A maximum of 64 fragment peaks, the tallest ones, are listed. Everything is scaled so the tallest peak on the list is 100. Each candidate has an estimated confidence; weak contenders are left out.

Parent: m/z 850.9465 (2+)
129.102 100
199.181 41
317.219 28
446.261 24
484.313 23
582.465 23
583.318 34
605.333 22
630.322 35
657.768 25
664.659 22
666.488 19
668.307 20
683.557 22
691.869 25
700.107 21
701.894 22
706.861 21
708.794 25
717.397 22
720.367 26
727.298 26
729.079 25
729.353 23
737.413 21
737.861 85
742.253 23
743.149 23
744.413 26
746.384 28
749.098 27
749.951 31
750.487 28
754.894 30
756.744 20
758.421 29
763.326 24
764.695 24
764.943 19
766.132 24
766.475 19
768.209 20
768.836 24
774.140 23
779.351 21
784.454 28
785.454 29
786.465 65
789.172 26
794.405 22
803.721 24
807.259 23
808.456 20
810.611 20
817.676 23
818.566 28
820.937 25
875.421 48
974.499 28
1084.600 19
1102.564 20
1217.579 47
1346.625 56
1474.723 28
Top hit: LIKEDQVEYHEGLK
How sure: secure, 99%
Modified residues: none
Chemical formula: C76H121N19O25
Share of listed intensity explained: 36%
Bond coverage: 11 of 13
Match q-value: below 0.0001
Source protein: Dedicator of cytokinesis protein 11 (DOCK11, Q5JSL3)
Residues: 2004-2017
Neutral mass: 1699.878 Da
Order not shown by the fragments: G12-K14
Assignments: {"129.102": "y1-H2O", "199.181": "a2", "317.219": "y3", "446.261": "y4", "484.313": "b4", "583.318": "y5", "729.353": "y6-NH3", "737.861": "y12++", "746.384": "y6", "794.405": "y13++", "808.456": "b7-H2O", "875.421": "y7", "974.499": "y8", "1102.564": "y9", "1217.579": "y10", "1346.625": "y11", "1474.723": "y12"}

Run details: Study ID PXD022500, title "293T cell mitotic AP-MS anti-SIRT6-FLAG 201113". The analysed material came from Homo sapiens. Conditions of this sample: strain: HEK293T; material: cells; treatment: paclitaxel (mitotic arrest); time: mitosis; medium: DMEM with 10% fetal bovine serum; extract: anti-FLAG immunoprecipitation, in-gel digest. Digestion was done with trypsin. Mass spectrometer Q Exactive HF, fragmentation HCD.